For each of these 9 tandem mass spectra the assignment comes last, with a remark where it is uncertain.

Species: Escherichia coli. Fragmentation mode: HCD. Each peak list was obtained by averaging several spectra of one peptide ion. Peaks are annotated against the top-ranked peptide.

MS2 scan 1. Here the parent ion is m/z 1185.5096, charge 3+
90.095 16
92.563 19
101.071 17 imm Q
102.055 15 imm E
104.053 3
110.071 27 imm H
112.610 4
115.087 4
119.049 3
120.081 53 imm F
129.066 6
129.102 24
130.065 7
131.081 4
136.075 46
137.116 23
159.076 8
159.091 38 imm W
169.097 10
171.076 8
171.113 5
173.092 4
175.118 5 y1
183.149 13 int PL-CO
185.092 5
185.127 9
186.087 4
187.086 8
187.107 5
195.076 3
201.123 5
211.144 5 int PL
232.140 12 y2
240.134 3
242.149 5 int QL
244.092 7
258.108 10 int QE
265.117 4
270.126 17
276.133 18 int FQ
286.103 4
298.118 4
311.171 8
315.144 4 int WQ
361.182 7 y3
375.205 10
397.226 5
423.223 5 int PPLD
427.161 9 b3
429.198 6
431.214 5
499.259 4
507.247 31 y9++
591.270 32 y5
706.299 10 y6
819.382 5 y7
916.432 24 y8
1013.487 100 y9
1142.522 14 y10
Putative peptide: Q[Gln->pyro-Glu]EWQEEN[Deamidated]TLHEWDEGEFQLEPPLDTEEGR, probability 90%
PTMs: cyclisation to pyroglutamate on Q1 and deamidation on N7 | Theoretical neutral mass: 3553.5070 Da

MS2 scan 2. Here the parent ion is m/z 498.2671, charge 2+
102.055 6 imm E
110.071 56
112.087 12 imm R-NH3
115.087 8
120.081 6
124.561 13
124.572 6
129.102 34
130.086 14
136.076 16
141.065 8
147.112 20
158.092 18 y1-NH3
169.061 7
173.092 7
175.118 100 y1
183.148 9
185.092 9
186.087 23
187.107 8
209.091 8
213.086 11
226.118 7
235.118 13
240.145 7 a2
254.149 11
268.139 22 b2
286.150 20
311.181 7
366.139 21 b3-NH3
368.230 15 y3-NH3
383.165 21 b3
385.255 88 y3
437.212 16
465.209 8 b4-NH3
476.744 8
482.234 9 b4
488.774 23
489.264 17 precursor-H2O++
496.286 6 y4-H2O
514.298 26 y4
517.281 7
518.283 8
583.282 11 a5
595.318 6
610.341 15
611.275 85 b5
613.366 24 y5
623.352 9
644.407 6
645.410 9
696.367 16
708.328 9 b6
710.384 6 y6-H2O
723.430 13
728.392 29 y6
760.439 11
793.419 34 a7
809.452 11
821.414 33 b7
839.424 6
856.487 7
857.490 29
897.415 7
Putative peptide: Q[Gln->pyro-Glu]RDVEPIR, probability 99%
PTMs: cyclisation to pyroglutamate on Q1 | Theoretical neutral mass: 994.5196 Da

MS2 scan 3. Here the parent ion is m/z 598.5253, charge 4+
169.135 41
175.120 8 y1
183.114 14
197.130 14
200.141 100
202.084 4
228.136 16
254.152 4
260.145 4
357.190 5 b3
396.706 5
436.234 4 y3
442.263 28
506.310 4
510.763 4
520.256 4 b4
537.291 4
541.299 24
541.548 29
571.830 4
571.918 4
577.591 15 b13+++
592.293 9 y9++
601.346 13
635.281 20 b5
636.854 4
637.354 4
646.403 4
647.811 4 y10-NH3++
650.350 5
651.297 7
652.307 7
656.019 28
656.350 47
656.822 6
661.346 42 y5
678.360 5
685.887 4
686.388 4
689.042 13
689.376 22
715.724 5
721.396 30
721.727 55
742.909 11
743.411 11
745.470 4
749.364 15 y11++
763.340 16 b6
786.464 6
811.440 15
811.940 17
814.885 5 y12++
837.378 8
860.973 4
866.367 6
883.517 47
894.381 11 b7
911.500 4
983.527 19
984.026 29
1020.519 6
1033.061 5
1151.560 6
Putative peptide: RAEYDQMWQHRNDPQFNR, probability 99%
PTMs: none | Theoretical neutral mass: 2390.0723 Da

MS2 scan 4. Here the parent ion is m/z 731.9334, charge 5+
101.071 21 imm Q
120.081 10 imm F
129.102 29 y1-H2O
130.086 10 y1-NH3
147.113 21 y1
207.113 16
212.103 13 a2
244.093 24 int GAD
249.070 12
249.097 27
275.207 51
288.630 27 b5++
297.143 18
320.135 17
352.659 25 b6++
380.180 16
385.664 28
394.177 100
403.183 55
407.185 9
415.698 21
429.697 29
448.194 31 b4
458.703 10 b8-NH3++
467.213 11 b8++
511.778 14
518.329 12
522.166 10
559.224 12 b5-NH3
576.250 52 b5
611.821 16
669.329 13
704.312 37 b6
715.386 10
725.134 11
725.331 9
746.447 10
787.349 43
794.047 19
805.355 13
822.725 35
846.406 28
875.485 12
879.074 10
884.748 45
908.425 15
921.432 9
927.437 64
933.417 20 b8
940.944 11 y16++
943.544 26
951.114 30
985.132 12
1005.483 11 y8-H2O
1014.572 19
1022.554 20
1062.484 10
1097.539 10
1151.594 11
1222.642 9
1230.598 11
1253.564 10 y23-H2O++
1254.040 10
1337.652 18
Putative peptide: Q[Gln->pyro-Glu]QHAQQQTAGADASANNAKDDDVVDAEFEEVKDK, probability 60%; or something else, probability 40%

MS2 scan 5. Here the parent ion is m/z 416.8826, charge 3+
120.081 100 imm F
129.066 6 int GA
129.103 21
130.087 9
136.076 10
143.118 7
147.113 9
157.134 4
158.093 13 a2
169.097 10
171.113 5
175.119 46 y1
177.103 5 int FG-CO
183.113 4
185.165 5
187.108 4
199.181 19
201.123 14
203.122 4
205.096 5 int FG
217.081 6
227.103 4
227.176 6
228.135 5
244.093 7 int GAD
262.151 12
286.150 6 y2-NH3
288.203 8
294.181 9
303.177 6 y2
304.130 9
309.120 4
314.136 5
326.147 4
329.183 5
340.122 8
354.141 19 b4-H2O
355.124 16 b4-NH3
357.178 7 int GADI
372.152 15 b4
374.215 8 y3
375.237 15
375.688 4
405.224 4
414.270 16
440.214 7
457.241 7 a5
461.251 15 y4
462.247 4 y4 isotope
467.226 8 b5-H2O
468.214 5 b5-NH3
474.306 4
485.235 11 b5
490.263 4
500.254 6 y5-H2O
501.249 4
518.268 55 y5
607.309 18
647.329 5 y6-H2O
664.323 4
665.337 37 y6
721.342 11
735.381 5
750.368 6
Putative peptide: QGADIVFGSAQR, probability 99%
PTMs: none | Theoretical neutral mass: 1247.6258 Da

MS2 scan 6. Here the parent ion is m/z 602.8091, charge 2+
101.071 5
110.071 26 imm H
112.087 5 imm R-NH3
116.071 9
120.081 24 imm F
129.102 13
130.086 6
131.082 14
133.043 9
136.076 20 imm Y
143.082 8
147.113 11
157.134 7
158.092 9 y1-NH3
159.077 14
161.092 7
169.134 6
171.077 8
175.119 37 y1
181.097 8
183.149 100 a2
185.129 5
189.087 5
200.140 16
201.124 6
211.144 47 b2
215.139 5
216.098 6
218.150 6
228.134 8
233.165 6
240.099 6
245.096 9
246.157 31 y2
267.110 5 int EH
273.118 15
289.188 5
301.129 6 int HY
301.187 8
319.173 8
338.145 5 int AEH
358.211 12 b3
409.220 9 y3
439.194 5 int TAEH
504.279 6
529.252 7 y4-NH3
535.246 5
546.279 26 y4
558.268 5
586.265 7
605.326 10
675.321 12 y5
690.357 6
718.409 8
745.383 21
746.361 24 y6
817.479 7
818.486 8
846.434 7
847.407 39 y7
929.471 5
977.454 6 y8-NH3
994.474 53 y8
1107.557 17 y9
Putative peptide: PLFTAEHYAR, probability 99%
PTMs: none | Theoretical neutral mass: 1203.6037 Da

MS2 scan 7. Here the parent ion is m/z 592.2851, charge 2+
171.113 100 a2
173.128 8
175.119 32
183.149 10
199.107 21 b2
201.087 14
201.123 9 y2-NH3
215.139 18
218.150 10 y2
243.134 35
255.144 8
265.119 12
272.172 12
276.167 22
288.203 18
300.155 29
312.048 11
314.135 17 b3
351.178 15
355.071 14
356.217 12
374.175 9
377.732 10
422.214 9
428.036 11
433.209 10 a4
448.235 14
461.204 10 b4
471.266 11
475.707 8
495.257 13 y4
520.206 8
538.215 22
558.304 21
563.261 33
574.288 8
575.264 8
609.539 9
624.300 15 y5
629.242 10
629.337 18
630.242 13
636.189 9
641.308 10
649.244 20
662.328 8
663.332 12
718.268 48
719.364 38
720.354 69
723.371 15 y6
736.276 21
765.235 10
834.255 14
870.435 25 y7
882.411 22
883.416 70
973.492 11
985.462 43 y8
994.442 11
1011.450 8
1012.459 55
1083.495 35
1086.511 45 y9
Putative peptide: PTDFVENYAK, probability 99%
PTMs: none | Theoretical neutral mass: 1182.5557 Da

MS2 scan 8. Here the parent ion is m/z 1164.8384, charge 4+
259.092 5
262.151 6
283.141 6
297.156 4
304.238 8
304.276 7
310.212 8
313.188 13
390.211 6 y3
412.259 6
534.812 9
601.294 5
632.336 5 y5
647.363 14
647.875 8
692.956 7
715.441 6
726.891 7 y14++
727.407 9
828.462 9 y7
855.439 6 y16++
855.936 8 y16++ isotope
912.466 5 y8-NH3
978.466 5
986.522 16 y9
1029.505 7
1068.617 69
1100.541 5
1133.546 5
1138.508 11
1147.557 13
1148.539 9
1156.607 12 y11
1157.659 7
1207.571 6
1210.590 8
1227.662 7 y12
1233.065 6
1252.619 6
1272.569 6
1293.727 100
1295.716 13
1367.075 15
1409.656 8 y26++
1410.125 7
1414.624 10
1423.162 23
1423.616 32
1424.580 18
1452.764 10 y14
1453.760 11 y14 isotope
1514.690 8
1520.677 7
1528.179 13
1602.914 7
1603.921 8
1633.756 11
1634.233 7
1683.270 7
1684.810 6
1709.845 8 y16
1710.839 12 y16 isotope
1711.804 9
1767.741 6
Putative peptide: PTGTPVLVDGVLTMTVGTVSM[Oxidation]DM[Oxidation]LAVDLTPC[Carbamidomethyl]PQAGIGTPVELWGK, probability 25%; or PTGTPVLVDGVLTM[Oxidation]TVGTVSM[Oxidation]DMLAVDLTPC[Carbamidomethyl]PQAGIGTPVELWGK, probability 20%; or PTGTPVLVDGVLTM[Oxidation]TVGTVSMDM[Oxidation]LAVDLTPC[Carbamidomethyl]PQAGIGTPVELWGK, probability 15%; or something else, probability 40%
Positional isomers that this scan does not fully resolve.

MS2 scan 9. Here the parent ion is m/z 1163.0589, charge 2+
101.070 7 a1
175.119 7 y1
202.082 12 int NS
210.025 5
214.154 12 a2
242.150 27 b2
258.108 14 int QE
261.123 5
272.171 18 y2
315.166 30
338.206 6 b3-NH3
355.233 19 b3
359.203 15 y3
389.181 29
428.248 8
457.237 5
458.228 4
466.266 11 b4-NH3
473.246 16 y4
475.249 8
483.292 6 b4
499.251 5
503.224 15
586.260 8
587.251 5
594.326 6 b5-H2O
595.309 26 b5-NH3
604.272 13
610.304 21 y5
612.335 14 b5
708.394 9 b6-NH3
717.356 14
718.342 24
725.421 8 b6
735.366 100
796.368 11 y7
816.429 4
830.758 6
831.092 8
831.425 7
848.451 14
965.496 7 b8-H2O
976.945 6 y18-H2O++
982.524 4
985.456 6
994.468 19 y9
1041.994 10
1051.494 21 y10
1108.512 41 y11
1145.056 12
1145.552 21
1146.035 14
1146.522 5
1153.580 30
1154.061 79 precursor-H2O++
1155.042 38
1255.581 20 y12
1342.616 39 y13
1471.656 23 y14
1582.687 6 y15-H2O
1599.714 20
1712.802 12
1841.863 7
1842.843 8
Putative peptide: QLLQELQ[Deamidated]ESFGGPTGEHNSPR, probability 90%
PTMs: deamidation on Q7 | Theoretical neutral mass: 2324.1033 Da